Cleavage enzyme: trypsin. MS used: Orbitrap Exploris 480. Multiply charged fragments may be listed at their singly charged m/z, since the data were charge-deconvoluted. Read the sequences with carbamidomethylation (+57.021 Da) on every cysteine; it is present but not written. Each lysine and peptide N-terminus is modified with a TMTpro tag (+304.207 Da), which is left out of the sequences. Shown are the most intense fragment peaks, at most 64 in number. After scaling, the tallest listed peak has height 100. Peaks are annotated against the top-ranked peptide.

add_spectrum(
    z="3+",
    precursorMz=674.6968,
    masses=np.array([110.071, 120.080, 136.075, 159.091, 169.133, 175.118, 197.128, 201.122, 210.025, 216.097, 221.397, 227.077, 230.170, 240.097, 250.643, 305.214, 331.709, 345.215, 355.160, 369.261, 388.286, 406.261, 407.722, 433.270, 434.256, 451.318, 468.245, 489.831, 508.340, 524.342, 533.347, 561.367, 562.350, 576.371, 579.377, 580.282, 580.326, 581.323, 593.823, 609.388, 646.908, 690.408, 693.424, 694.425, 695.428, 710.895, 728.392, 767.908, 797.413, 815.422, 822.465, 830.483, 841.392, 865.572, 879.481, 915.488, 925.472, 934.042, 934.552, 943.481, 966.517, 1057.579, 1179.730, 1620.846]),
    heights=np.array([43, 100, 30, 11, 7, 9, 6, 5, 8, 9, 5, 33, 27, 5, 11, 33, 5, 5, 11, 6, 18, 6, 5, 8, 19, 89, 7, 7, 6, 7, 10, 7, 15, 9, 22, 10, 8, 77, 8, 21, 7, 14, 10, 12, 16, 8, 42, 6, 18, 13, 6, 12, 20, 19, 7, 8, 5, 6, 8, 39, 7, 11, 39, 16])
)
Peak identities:
| m/z | ion |
|---|---|
| 451.318 | y1 +K |
| 579.377 | y2 +Q |
| 822.465 | y4 +DQ |
| 879.481 | y5 +G |
| 966.517 | y6 +S |
| 434.256 | b1 +E |
| 581.323 | b2 +F |
| 728.392 | b3 +F |
| 815.422 | b4 +S |
| 943.481 | b5 +Q |
| 561.367 | y2-H2O |
| 562.350 | y2-NH3 |
| 690.408 | y3-NH3 |
| 797.413 | b4-H2O |
| 925.472 | b5-H2O |
| 406.261 | a1 |
| 915.488 | a5 |
| 201.122 | int. LS |
| 216.097 | int. SQ |
| 120.080 | imm. F |
| 305.214 | cleaved tag |
Candidate: EFFSQLSGDQQK (confidence 99%)
PTMs: only the fixed ones
Mass error: -1.4 ppm
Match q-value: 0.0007